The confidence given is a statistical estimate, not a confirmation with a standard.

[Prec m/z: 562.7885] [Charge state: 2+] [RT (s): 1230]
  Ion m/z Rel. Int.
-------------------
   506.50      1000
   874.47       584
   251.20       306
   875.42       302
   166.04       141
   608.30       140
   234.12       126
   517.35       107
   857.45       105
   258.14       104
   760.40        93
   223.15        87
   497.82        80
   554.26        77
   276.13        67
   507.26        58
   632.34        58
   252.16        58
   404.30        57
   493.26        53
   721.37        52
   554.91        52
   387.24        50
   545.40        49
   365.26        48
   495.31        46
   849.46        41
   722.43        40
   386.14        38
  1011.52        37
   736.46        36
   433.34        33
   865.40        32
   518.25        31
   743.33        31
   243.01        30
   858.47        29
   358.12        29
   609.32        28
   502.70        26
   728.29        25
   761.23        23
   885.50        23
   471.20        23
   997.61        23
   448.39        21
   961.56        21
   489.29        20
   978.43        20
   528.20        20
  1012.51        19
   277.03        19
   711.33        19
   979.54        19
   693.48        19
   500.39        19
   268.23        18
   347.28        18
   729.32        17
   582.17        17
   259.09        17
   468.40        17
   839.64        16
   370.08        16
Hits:
- IHNQDIQEK, probability 99%
PTMs: none | Formula: C47H77N15O17 | Calculated mass: 1123.5622 Da | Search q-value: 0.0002
Annotated peaks:
| m/z | ion |
|---|---|
| 276.13 | y2 +EK |
| 404.30 | y3 +Q |
| 517.35 | y4 +I |
| 632.34 | y5 +D |
| 760.40 | y6 +Q |
| 874.47 | y7 +N |
| 1011.52 | y8 +H |
| 506.50 | y8(2+) |
| 251.20 | b2 +IH |
| 365.26 | b3 +N |
| 493.26 | b4 +Q |
| 608.30 | b5 +D |
| 721.37 | b6 +I |
| 849.46 | b7 +Q |
| 978.43 | b8 +E |
| 258.14 | y2-H2O |
| 386.14 | y3-H2O |
| 387.24 | y3-NH3 |
| 743.33 | y6-NH3 |
| 857.45 | y7-NH3 |
| 234.12 | b2-NH3 |
| 223.15 | a2 |
| 518.25 | y4 isotope |
| 609.32 | b5 isotope |
| 761.23 | y6 isotope |
| 858.47 | y7-NH3 isotope |
| 875.42 | y7 isotope |
| 1012.51 | y8 isotope |

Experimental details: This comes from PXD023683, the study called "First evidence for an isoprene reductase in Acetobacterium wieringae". Recorded for this sample: organism: enrichment culture (Acetobacterium wieringae and Comamonas sp.); material: cells; medium: H2/bicarbonate minimal medium; treatment: no isoprene; time: 10 days. Enzymatic digestion was performed using trypsin. Peptides were fragmented with HCD and the spectra were recorded on Orbitrap Fusion Lumos. Expect fragment mass errors of up to 0.5 m/z.